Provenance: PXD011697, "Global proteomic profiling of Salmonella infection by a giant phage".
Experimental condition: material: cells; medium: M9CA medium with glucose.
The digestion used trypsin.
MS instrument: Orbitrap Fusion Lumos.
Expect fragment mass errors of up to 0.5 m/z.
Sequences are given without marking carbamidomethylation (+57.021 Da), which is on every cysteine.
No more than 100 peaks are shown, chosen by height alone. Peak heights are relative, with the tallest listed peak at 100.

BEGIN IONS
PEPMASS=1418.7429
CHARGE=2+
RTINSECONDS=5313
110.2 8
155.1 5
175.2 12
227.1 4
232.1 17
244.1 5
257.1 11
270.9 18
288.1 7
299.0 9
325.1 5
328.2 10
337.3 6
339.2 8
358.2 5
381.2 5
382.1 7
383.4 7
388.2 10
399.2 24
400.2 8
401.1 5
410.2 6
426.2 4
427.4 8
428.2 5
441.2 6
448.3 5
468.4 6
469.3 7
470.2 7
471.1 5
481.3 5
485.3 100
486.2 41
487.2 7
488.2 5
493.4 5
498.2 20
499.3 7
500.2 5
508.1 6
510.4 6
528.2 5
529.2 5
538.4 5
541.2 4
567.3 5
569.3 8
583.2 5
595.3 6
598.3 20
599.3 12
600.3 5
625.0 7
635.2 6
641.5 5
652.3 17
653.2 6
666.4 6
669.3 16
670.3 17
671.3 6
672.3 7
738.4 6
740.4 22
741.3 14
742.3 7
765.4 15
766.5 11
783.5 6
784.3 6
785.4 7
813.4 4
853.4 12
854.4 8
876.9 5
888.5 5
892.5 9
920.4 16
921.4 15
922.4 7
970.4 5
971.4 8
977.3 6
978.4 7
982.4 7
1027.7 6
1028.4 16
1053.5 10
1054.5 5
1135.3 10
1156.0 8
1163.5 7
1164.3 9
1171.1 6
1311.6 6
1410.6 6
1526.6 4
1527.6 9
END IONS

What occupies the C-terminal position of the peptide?
Residue: arginine (R).

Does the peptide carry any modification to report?
None.

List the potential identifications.
AAQQVATLHGGEFPQTFAEIAALPGVGR (99%)

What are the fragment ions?
485.3 → y(5)
486.2 → y(5) 13C
399.2 → b(4)
740.4 → y(8)
598.3 → y(6)
498.2 → b(5)
232.1 → y(2)
670.3 → b(7)
652.3 → y(7)-NH3 or b(7)-H2O
920.4 → b(9)
669.3 → y(7)
765.4 → b(8)-H2O
853.4 → y(9)
175.2 → y(1)
388.2 → y(4)
1053.5 → y(11)
892.5 → a(9) or b(17)++
569.3 → b(6)
854.4 → y(9) 13C
110.2 → immonium H
400.2 → b(4) 13C
499.3 → b(5) 13C
382.1 → b(4)-NH3
1163.5 → b(12)
470.2 → a(5)
982.4 → y(10)
783.5 → b(8)
671.3 → b(7) 13C
381.2 → b(4)-H2O
1054.5 → y(11) 13C
481.3 → b(5)-NH3
541.2 → a(6)

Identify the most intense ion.
The m/z 485.3 peak is y(5), meaning the last 5 residues (PGVGR), charge 1+.

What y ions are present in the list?
y1, y2, y4, y5, y6, y7, y8, y9, y10 and y11.

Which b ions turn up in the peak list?
b4, b5, b6, b7, b8, b9 and b12.

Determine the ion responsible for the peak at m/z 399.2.
m/z 399.2 = b(4); the first 4 residues (AAQQ), charge 1+.